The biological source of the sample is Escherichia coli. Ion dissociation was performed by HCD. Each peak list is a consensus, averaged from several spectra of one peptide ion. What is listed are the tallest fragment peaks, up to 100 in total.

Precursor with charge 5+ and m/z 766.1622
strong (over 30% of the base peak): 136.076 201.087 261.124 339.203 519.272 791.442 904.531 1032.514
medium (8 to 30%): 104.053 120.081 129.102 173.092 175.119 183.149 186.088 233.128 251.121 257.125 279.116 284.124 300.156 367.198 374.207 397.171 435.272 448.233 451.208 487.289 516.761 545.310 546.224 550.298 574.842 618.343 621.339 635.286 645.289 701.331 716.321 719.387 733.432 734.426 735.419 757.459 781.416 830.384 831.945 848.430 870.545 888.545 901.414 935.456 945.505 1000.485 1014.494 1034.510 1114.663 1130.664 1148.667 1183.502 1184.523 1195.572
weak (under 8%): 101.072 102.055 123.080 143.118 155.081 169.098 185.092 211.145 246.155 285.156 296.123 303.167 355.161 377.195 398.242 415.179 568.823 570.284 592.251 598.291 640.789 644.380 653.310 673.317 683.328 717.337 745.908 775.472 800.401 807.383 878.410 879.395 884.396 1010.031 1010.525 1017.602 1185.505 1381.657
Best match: AEVMDVANAVLDGTDAVMLSAETAAGQ[Deamidated]YPSETVAAMAR
Assignment confidence: 0.98
Modified residues: deamidation on Q27 | Theoretical neutral mass: 3825.7747 Da | Matched intensity: 39% | Source protein: Pyruvate kinase II (pykA, P21599) | Residues: 299-336 | Stretches of unproven order: A1-E2, M4-D5, L11-A25, G26-Q27
Peak labels: 102.055 -> imm E, 104.053 -> imm M, 136.076 -> imm Y, 173.092 -> a2, 175.119 -> y1, 201.087 -> b2, 246.155 -> y2, 257.125 -> int. ANA, 285.156 -> int. VAN, 300.156 -> b3, 377.195 -> y3, 398.242 -> int. NAVL, 415.179 -> int. PSET, 448.233 -> y4, 516.761 -> y10++, 519.272 -> y5, 546.224 -> b5, 598.291 -> y11++, 618.343 -> y6, 645.289 -> b6, 716.321 -> b7, 717.337 -> b7 iso1, 719.387 -> y7, 830.384 -> b8, 848.430 -> y8, 884.396 -> b9-NH3, 901.414 -> b9, 935.456 -> y9, 1000.485 -> b10, 1014.494 -> y10-H2O, 1032.514 -> y10, 1195.572 -> y11, 1381.657 -> y13